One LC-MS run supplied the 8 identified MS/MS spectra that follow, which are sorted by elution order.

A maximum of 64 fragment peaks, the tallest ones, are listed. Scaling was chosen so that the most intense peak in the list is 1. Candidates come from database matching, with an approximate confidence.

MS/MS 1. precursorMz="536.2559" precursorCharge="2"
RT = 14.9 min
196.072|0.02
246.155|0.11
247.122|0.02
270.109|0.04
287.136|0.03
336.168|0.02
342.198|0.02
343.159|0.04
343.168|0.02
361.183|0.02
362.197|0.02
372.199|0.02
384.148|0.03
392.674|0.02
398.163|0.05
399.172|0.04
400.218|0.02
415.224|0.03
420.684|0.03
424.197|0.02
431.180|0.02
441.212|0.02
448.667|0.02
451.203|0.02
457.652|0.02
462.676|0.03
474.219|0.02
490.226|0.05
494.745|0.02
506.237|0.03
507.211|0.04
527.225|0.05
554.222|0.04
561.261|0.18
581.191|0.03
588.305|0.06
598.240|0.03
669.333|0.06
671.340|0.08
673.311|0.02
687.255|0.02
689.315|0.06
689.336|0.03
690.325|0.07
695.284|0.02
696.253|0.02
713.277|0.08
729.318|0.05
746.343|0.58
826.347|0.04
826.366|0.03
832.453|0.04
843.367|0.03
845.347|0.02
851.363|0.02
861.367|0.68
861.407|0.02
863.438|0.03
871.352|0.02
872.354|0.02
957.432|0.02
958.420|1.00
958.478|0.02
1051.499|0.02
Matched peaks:
246.155	y2
270.109	int(PDG)
343.168	y3-H2O
361.183	y3
398.163	int(PDGQ)
431.180	y8++
490.226	y4
561.261	y5
689.315	y6
729.318	y7-NH3
746.343	y7
826.366	b8
843.367	y8-H2O
861.367	y8
958.420	y9
ID: IPDGQAEDAR
Estimated confidence: 99%
Competing matches: none in contention
Calculated mass: 1070.4993 Da
Protein: Lactaldehyde dehydrogenase (aldA, P25553)
Protein's organism: Escherichia coli
Neutral mass: 1070.497 Da

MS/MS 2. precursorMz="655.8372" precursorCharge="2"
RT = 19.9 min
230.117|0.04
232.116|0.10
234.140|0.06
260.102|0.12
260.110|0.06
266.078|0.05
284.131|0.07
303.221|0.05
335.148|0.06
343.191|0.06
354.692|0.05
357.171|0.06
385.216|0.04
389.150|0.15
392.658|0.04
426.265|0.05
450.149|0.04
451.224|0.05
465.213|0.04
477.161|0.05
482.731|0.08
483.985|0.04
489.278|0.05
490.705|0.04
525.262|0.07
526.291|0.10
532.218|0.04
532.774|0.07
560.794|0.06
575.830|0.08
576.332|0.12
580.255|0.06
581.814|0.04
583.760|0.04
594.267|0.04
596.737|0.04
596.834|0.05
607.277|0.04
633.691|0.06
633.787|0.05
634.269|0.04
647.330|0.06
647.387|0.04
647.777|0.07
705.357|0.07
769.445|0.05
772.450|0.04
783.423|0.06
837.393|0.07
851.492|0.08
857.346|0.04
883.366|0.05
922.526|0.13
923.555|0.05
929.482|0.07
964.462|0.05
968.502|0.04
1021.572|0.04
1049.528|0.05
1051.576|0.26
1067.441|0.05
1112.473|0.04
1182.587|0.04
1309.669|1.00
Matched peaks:
232.116	a2
260.110	b2
389.150	b3
482.731	b8++
526.291	y9++
575.830	y10++
576.332	y5
647.330	precursor-NH3++
851.492	y7
922.526	y8
964.462	b8
1051.576	y9
ID: C[Carbamidomethyl]VEAFKTQISK
Estimated confidence: 99%
Competing matches: none in contention
Calculated mass: 1309.6700 Da
Protein: Ribosome-recycling factor (frr, P0A807)
Protein's organism: Escherichia coli
Neutral mass: 1309.660 Da

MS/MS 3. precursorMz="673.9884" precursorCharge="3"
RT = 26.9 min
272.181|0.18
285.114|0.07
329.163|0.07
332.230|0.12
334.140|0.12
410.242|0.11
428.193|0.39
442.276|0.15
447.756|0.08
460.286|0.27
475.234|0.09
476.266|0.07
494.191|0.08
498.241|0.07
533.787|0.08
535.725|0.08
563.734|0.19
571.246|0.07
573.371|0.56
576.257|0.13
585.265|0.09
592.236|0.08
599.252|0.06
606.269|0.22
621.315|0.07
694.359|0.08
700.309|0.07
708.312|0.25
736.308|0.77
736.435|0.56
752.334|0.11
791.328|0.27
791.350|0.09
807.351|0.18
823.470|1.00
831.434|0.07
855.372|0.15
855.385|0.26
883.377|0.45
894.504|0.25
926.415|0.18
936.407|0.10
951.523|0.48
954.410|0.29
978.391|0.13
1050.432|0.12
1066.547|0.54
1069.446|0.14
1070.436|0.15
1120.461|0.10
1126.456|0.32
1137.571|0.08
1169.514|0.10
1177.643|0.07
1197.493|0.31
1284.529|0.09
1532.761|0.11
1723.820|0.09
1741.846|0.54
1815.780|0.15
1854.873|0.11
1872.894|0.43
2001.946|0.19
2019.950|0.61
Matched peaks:
332.230	y3
334.140	int(FAD)
442.276	y4-H2O
447.756	y8++
460.286	y4
476.266	y9++
563.734	b10++
573.371	y5
599.252	b11++
708.312	a6
736.308	b6
736.435	y6
823.470	y7
855.385	a7
883.377	b7
894.504	y8
926.415	a8
936.407	b8-H2O
951.523	y9
954.410	b8
1066.547	y10
1069.446	b9
1126.456	b10
1197.493	b11
1284.529	b12
1723.820	y16-H2O
1741.846	y16
1854.873	y17-H2O
1872.894	y17
2019.950	precursor
ID: FMGRDEFADGASYLQGKK
Estimated confidence: 99%
Competing matches: none in contention
Calculated mass: 2018.9520 Da
Protein: Ketol-acid reductoisomerase (NADP(+)) (ilvC, P58256)
Protein's organism: Escherichia coli
Neutral mass: 2018.943 Da

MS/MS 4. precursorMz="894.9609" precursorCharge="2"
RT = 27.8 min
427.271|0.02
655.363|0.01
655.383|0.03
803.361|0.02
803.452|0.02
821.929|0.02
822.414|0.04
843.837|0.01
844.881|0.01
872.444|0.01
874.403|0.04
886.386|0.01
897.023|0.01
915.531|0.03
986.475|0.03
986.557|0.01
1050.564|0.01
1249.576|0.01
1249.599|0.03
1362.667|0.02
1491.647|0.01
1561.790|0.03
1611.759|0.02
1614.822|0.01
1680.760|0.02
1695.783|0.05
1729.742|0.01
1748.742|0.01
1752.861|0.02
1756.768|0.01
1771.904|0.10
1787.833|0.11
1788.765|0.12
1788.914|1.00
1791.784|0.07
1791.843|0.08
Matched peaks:
427.271	b4
655.383	b6
803.361	y6
821.929	b14++
874.403	y7
915.531	b8
986.557	b9
1249.576	y10
1362.667	y11
1561.790	y13
1788.914	precursor
ID: INKALDFIAERENQQ
Estimated confidence: 90%
Competing matches: none in contention
Calculated mass: 1787.9166 Da
Protein: Glutamate--tRNA ligase (gltX, P04805)
Protein's organism: Escherichia coli
Neutral mass: 1787.907 Da

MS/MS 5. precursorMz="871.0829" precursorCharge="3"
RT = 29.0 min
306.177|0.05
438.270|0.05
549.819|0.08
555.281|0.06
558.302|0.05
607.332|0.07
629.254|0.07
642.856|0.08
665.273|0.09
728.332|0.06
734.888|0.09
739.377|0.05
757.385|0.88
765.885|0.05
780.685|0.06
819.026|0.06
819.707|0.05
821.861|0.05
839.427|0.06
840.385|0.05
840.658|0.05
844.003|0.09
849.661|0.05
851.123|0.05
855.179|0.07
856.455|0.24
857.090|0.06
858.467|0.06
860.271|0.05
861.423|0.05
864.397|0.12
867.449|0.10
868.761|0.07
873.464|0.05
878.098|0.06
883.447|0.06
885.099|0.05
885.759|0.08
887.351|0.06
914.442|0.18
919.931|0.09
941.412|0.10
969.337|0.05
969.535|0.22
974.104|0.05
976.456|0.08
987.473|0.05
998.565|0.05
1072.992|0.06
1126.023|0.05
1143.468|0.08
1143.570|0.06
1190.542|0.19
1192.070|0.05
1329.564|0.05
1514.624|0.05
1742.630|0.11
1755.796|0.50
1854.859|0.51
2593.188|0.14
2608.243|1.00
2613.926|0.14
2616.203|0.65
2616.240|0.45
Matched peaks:
629.254	b11++
734.888	y14++
739.377	y7-H2O
757.385	y7
821.861	b15++
839.427	y8-NH3
856.455	y8
941.412	b8
969.535	y9
976.456	b18++
1126.023	b21++
1143.468	b10
1190.542	b22++
1514.624	b14
1755.796	b16
1854.859	b17
ID: GSSDRYFQSDNAADKLVPEGIEGR
Estimated confidence: 90%
Competing matches: none in contention
Calculated mass: 2610.2310 Da
Protein: Inosine-5'-monophosphate dehydrogenase (guaB, P0ADG8)
Protein's organism: Escherichia coli
Neutral mass: 2610.227 Da

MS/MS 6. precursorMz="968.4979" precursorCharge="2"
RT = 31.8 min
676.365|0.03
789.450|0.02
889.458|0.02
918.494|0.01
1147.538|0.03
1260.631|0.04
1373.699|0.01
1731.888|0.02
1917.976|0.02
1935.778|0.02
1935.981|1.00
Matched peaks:
676.365	b6
789.450	b7
889.458	y9
918.494	b8
1147.538	y11
1260.631	y12
1373.699	y13
1731.888	y16
1935.981	precursor
ID: GFKTEIIEESEGEVAGIK
Estimated confidence: 90%
Competing matches: none in contention
Calculated mass: 1934.9837 Da
Protein: Peptide chain release factor 2 (prfB, P66024)
Protein's organism: Escherichia coli
Neutral mass: 1934.981 Da

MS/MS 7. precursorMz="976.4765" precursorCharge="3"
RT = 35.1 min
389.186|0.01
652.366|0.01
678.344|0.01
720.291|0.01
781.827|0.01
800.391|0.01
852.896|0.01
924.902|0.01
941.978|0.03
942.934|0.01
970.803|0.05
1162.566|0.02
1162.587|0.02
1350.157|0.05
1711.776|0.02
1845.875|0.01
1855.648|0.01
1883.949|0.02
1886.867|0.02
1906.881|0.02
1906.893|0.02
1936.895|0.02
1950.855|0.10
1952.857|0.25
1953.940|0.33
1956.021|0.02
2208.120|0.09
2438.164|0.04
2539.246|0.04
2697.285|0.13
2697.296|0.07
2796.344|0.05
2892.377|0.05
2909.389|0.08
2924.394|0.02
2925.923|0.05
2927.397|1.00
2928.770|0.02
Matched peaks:
389.186	b4
652.366	y6
720.291	b7
924.902	b17++
941.978	y17++
970.803	precursor-NH3+++
2208.120	y20
2438.164	y22
2539.246	y23
2697.296	y25
2796.344	y26
2927.397	precursor
ID: MVGTTDDPIDSLEHHAEIAKDGSFTIK
Estimated confidence: 90%
Competing matches: none in contention
Calculated mass: 2926.4019 Da
Protein: Uronate isomerase (uxaC, Q8XAI7)
Protein's organism: Escherichia coli
Neutral mass: 2926.408 Da

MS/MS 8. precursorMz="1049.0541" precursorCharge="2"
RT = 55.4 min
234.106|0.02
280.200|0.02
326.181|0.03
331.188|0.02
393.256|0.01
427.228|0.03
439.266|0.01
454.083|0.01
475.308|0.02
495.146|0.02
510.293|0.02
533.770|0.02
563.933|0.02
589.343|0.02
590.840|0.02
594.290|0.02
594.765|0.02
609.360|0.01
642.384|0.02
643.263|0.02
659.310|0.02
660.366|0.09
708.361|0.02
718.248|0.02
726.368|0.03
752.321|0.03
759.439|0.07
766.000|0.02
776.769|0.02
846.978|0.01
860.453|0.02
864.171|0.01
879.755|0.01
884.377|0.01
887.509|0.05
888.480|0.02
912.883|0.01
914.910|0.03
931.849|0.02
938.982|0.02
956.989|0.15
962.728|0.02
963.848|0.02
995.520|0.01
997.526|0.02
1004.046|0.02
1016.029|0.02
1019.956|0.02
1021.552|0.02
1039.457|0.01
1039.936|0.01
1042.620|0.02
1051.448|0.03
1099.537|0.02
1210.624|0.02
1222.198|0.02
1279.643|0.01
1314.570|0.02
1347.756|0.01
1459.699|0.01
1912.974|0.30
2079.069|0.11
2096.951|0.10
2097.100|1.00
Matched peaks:
510.293	b5
660.366	y6
708.361	b7-H2O
726.368	b7
759.439	y7
887.509	y8
956.989	y17++
1210.624	b11
1912.974	y17
2097.100	precursor
ID: IAPDLSEEELIQVADSLVR
Estimated confidence: 90%
Competing matches: none in contention
Calculated mass: 2096.1001 Da
Protein: Dihydroorotate dehydrogenase (quinone) (pyrD, P0A7E2)
Protein's organism: Escherichia coli
Neutral mass: 2096.094 Da

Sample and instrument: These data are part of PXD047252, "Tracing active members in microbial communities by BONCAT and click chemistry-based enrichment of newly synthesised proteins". Organisms in this study: Saccharomyces cerevisiae and Escherichia coli str. K-12 substr. W3110. The digestion used trypsin. These spectra were measured on Bruker Daltonics timsTOF series.